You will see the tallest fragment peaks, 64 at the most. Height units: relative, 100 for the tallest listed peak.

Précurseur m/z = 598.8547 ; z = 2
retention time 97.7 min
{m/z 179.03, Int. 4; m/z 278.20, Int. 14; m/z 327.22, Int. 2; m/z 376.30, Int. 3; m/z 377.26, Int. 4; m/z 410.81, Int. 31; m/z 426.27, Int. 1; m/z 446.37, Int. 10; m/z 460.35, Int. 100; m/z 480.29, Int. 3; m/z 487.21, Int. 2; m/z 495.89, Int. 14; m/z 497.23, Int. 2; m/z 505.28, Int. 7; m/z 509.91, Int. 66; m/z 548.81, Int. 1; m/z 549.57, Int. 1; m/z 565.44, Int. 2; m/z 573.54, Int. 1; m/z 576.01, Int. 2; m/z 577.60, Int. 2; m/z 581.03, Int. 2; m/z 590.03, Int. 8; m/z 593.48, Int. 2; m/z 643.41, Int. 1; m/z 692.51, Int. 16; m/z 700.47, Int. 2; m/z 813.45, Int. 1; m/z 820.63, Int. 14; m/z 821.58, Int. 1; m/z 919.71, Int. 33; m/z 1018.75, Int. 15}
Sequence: [+229.1629]-LHIVQVVC[+57.0215] (0.99)
PTMs: a TMT 6/10/11-plex tag on the N-terminus and carbamidomethylation on C8
Intensity explained: 88%
Bond coverage: 6 of 7
From protein: Chloride intracellular channel protein 1 (CLIC1, O00299)
Residues: 184-191
Annotated peaks:
- y(1), 179.03
- y(2), 278.20
- y(3), 377.26
- b(5)++, 410.81
- b(6)++, 460.35
- b(2), 480.29
- y(4)-H2O, 487.21
- y(4), 505.28
- b(7)++, 509.91
- a(3), 565.44
- parent-H2O++, 590.03
- b(3), 593.48
- b(4), 692.51
- y(6)-NH3, 700.47
- b(5), 820.63
- b(5) iso1, 821.58
- b(6), 919.71
- b(7), 1018.75

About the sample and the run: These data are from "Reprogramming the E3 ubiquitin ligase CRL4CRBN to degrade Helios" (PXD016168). Sample species: Homo sapiens. Experimental condition: run type: fraction series; strain: Jurkat; material: cells; health: T-cell acute lymphoblastic leukemia cell line; time: 4 hours; tmt channels: vehicle (DMSO) x3, ALV1 1 µM, ALV2 1 µM; fraction: 22. The digesting enzyme was trypsin. The mass spectrometer used was Orbitrap Fusion Lumos, with CID as the fragmentation method. Expect fragment mass errors of up to 0.5 m/z.